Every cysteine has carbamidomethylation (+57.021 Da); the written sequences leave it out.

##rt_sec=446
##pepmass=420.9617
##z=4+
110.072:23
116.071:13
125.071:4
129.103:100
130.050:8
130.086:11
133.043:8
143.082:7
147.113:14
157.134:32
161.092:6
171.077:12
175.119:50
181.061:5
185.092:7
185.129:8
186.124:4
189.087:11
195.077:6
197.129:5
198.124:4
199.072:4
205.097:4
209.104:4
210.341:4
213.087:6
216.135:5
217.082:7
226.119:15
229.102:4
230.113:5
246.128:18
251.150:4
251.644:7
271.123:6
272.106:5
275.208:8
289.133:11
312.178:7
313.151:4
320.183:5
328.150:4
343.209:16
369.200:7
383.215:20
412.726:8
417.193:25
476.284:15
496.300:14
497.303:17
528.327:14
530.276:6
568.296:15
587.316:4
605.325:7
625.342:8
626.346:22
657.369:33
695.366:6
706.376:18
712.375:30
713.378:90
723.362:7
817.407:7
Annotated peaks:
m/z 147.113: y1 +K
m/z 275.208: y2 +K
m/z 476.284: y4 +SN
m/z 605.325: y5 +E
m/z 706.376: y6 +T
m/z 289.133: b2 +CK
m/z 417.193: b3 +Q
m/z 530.276: b4 +L
m/z 129.103: y1-H2O
m/z 130.086: y1-NH3
m/z 587.316: y5-H2O
m/z 817.407: y7-NH3
m/z 271.123: b2-H2O
m/z 272.106: b2-NH3
m/z 133.043: a1
Rank 1: CKQLESTQTESNKK (confidence 99%)
Modified residues: only the fixed ones; Formula: C67H117N21O27S; Monoisotopic mass: 1679.8148 Da; Mass error: +1.7 ppm; Share of listed intensity explained: 28%; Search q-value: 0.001; Observed mass: 1679.818 Da; Order not shown by the fragments: C1-K2, E5-Q8, S11-N12

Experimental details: Sample species: Mus musculus. AT2 cells isolated, proteins extracted by MPLEx, reduced, alkylated, trypsin digested, C18 desalted; nanoLC (70 cm C18) on Q Exactive HF-X, data-dependent HCD, label-free. Sample conditions: strain: C57BL/6J; material: isolated lung alveolar type 2 cells; genotype: Sftpc I73T knock-in with Emc3 deletion in AT2 cells (I73T/CreERT;Emc3 flox/flox). Digestion protease: trypsin. Which fragmentation method? HCD.